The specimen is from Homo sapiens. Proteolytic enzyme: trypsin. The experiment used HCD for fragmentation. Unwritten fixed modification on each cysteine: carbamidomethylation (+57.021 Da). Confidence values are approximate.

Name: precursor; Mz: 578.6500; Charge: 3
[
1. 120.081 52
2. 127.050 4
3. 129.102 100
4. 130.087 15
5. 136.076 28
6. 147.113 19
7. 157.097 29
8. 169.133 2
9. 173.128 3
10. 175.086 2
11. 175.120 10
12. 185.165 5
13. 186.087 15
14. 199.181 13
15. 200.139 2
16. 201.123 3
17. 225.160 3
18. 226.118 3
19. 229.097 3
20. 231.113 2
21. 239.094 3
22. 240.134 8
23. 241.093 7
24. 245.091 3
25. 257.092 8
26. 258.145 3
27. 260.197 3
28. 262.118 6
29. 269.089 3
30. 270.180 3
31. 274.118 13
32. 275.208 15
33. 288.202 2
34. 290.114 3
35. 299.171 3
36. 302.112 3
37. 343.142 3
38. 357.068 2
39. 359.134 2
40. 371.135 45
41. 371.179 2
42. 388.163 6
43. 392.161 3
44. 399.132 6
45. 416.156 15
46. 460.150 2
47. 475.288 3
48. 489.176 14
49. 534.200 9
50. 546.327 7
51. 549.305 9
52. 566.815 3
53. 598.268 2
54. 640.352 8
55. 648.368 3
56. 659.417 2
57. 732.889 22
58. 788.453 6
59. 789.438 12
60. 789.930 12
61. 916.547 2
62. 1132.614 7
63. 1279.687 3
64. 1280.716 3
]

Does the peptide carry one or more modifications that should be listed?
Yes, it has carbamylation on the N-terminus.

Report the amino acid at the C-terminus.
That is lysine (K).

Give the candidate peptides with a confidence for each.
(carb)-LLGQFSEKELAAEKK [99%]

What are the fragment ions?
120.081 [imm. F], 129.102 [a1], 130.087 [y1-NH3], 147.113 [y1], 157.097 [b1], 186.087 [internal GQ], 240.134 [internal EK-H2O], 258.145 [internal EK], 270.180 [b2], 275.208 [y2], 299.171 [internal LGQ], 475.288 [y4], 546.327 [y5], 566.815 [y10 2+], 640.352 [y11 2+], 659.417 [y6], 732.889 [y13 2+], 788.453 [y7], 789.438 [y14 2+], 916.547 [y8], 1132.614 [y10], 1279.687 [y11]

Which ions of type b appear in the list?
b1 and b2.